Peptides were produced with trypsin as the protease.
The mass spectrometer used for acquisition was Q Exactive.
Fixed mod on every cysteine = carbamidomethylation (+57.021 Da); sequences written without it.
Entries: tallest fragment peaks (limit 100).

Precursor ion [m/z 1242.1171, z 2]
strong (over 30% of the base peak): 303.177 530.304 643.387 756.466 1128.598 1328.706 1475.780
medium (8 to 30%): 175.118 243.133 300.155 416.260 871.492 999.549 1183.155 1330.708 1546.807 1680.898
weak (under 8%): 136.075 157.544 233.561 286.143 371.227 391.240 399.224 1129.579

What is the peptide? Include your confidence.
IEGVYM(ox)NNAFSLEQDILNIQR - 0.99

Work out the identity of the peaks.
imm. Y at 136.075, y(1) at 175.118, b(2) at 243.133, b(3) at 300.155, y(2) at 303.177, a(4) at 371.227, b(4) at 399.224, y(3) at 416.260, y(4) at 530.304, y(5) at 643.387, y(6) at 756.466, y(7) at 871.492, y(8) at 999.549, y(9) at 1128.598, y(11) at 1328.706, y(12) at 1475.780, y(13) at 1546.807

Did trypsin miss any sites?
No, none.

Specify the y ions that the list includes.
y1, y2, y3, y4, y5, y6, y7, y8, y9, y11, y12 and y13.

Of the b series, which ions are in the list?
b2, b3 and b4.